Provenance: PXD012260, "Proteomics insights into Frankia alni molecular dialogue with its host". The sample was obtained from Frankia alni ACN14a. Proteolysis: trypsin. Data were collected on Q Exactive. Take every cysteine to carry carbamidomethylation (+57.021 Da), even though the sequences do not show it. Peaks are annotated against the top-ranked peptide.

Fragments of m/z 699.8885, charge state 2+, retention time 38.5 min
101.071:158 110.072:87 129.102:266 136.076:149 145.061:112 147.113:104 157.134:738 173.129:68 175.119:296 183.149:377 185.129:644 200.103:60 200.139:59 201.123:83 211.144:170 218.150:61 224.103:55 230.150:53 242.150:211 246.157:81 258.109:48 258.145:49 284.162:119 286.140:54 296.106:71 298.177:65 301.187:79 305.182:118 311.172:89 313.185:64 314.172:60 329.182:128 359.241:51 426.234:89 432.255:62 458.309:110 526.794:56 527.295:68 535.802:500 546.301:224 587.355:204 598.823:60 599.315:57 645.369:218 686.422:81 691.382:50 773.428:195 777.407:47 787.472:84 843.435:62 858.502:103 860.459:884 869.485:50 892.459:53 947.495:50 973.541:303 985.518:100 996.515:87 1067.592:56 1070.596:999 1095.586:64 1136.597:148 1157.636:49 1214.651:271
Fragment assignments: 175.119 (y1 +R), 246.157 (y2 +A), 432.255 (y4 +SV), 546.301 (y5 +N), 645.369 (y6 +V), 773.428 (y7 +Q), 860.459 (y8 +S), 973.541 (y9 +I), 1070.596 (y10 +P), 535.802 (y10++), 1157.636 (y11 +S), 1214.651 (y12 +G), 185.129 (b2 +AL), 242.150 (b3 +G), 329.182 (b4 +S), 426.234 (b5 +P), 843.435 (y8-NH3), 526.794 (y10-H2O++), 598.823 (y12-H2O++), 599.315 (y12-NH3++), 311.172 (b4-H2O), 1136.597 (b12-NH3), 157.134 (a2), 301.187 (a4), 691.382 (precursor-NH3++), 145.061 (internal-GS), 173.129 (internal-IS-CO), 183.149 (internal-PI-CO), 201.123 (internal-IS), 211.144 (internal-PI), 258.145 (internal-LGS), 298.177 (internal-SPI), 101.071 (immonium Q), 527.295 (y10-H2O++ isotope)
Assignment: ALGSPISQVNSVAR
Estimated probability: 99%
Modifications: none; Chemical formula: C59H103N19O20; Calculated mass: 1397.7627 Da; Error: -0.2 ppm; Bond coverage: 11 of 13; Protein's organism: Frankia alni; Measured neutral mass: 1397.762 Da; Order not fixed by the main ion series: A1-L2, S11-V12